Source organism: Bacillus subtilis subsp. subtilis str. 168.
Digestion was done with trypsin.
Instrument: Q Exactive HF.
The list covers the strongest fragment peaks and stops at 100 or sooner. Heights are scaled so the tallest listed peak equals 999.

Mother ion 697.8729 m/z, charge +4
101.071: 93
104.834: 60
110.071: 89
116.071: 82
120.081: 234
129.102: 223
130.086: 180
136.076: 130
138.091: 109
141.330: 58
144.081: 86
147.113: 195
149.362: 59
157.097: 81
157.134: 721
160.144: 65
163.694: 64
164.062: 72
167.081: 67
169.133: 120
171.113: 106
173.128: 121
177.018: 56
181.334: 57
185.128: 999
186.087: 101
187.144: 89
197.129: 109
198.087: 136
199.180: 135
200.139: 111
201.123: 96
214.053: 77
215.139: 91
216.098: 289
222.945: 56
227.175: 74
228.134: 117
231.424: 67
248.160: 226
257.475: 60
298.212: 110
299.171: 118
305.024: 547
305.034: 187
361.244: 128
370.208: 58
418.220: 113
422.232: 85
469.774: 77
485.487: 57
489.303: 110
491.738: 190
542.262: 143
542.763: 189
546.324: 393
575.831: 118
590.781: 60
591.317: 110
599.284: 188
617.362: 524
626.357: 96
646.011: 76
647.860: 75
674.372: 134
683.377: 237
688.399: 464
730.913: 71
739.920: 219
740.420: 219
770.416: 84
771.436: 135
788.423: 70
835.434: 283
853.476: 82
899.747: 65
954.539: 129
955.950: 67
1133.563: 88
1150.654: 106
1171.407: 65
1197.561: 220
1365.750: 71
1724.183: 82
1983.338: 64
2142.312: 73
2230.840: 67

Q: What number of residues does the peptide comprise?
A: Its length is 27 residues.

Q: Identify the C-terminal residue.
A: It is lysine (K).

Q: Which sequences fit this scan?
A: IALGQVSREPVTNLINTM[Oxidation]M[Oxidation]AAGGALTK 99%

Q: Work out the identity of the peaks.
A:
101.07,immonium Q
116.07,y2-NH3++
129.10,y1-H2O
130.09,y1-NH3
147.11,y1
157.13,a2
169.13,internal PV-CO
171.11,internal LG
173.13,internal VT-CO
185.13,b2
186.09,internal GQ
187.14,internal LT-CO
197.13,internal PV
198.09,internal TN-H2O
199.18,internal LI-CO
200.14,internal QV-CO
201.12,internal VT
215.14,internal LT
216.10,internal TN
227.18,internal LI
228.13,internal QV
248.16,y2
298.21,b3
299.17,internal LGQ
361.24,y3
370.21,internal ALGQ
418.22,y9++
489.30,y5
491.74,y10++
542.26,y11++
542.76,y11++ isotope
546.32,y6
575.83,b11++
599.28,y12++
617.36,y7
626.36,b12++
674.37,b13-H2O++
683.38,b13++
688.40,y8
730.91,b14-H2O++
739.92,b14++
740.42,b14++ isotope
771.44,y9-CH4SO
835.43,y9
853.48,b16++
954.54,b9
1133.56,y12-CH4SO
1150.65,b11
1197.56,y12
1365.75,b13

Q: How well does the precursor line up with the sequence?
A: Expected m/z 697.8728; deviation +0.1 ppm.

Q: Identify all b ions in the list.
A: b2, b3, b9, b11, b12, b13, b14 and b16.